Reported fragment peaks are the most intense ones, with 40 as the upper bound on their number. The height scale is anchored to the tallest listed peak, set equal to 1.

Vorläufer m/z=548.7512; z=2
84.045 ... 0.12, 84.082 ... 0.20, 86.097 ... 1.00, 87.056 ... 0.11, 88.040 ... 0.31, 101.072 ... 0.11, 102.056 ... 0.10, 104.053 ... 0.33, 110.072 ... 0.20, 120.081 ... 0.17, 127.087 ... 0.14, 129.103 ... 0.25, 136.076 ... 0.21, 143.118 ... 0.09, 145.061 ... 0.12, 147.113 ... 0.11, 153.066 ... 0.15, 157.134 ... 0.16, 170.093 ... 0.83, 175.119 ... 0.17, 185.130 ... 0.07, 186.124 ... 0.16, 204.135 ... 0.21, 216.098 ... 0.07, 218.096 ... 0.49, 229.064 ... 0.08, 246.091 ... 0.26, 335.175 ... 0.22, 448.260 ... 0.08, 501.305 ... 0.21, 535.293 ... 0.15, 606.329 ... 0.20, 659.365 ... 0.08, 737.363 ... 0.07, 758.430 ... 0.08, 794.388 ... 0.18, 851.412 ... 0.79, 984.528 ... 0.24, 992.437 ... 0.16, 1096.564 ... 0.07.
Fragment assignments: y1 (147.11) | y2 (204.14) | y3 (335.18) | y4 (448.26) | y5 (535.29) | y6 (606.33) | y7 (737.36) | y8 (794.39) | y9 (851.41) | b2 (246.09) | y1-H2O (129.10) | y2-H2O (186.12) | b2-NH3 (229.06) | a1 (87.06) | a2 (218.10) | immonium K-NH3 (84.08) | immonium L/I (86.10) | immonium M (104.05)
Possible peptides:
#1 NMGGMASLMGK | 99%
Elemental formula: C43H77N13O14S3
Intensity explained: 56%
Cleavages seen: 9 of 10
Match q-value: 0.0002
Protein: Signal recognition particle protein (ffh, A0A1B3F462)
Protein positions: 343-353
Species: Enterobacter cloacae
Order not fixed by the main ion series: N1-M2

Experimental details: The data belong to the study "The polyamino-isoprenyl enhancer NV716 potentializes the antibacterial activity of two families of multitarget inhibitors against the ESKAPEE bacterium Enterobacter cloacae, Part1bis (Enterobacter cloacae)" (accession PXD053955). Material from Enterobacter cloacae was analysed. The enzyme used for digestion was trypsin. Analysis was carried out on Q Exactive Plus. The software merged each recognised isotope cluster into one peak at charge 1.